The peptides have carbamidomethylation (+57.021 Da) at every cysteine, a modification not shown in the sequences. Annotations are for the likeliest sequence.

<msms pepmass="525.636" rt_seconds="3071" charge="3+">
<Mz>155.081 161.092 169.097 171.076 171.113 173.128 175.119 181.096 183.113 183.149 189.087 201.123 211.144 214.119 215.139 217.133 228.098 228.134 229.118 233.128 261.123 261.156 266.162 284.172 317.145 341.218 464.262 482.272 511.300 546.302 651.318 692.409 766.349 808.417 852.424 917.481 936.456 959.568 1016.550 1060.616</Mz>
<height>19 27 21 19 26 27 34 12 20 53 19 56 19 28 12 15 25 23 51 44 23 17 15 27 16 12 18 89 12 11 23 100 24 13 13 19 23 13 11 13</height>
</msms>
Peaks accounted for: 692.409: y6+ | 482.272: y4+ | 233.128: y4-NH3++ | 284.172: y2+ | 161.092: a2+ | 228.098: b3-H2O+ | 228.134: int(GAV) | 171.076: b2-H2O+ | 189.087: b2+ | 464.262: y4-H2O+ | 317.145: b4+ | 266.162: y2-H2O+ | 1060.616: y10+ | 959.568: y9+ | 546.302: int(PLPTH)
Candidates:
* STGAVVTGPIPLPTHK: 90%
Modifications: none | Theoretical neutral mass: 1573.8828 Da | Share of listed intensity explained: 44% | Bond coverage: 7 of 15 | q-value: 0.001 | Order not shown by the fragments: S1-T2, G3-A4, G8-I10, P11-L12, P13-T14, H15-K16

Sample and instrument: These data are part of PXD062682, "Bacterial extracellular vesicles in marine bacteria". The sample: organism: marine metagenome; setting: surface seawater, about 6 m depth, South Pacific Ocean. The protein sample was treated with trypsin for digestion. The fragmentation method was HCD, and the measurements were made on Q Exactive HF.